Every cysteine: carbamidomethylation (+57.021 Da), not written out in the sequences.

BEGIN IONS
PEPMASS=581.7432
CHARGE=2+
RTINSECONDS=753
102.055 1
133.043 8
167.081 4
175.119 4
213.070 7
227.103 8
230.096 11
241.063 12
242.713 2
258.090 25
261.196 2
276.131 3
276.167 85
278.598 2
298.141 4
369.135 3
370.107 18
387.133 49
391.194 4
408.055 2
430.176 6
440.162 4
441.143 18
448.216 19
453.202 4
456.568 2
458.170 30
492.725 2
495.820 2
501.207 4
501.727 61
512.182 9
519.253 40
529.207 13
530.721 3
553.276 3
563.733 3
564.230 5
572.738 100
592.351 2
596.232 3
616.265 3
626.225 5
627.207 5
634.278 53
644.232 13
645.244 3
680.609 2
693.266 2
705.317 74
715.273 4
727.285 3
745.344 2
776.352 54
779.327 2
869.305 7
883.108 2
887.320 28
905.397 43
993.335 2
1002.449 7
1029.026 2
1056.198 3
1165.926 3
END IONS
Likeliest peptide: CPEAADAGDTR - 99%
Cleavages seen: 10 of 10; Residues whose order the peaks leave open: none
Peaks accounted for:
102.06 immonium E
133.04 a1+
175.12 y1+
227.10 internal-PE
230.10 a2+
258.09 b2+
276.17 y2+
298.14 internal-PEA
387.13 b3+
391.19 y3+
430.18 a4+
440.16 b4-H2O+
448.22 y4+
453.20 y9++
458.17 b4+
492.73 y10-H2O++
501.73 y10++
519.25 y5+
529.21 b5+
572.74 precursor-H2O++
616.27 y6-H2O+
626.23 b6-H2O+
634.28 y6+
644.23 b6+
705.32 y7+
715.27 b7+
776.35 y8+
869.31 b9-H2O+
887.32 b9+
905.40 y9+
1002.45 y10+

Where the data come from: Experimental condition: run type: standard. Tandem mass spectra were obtained by HCD. Sample: chemically synthesised peptides.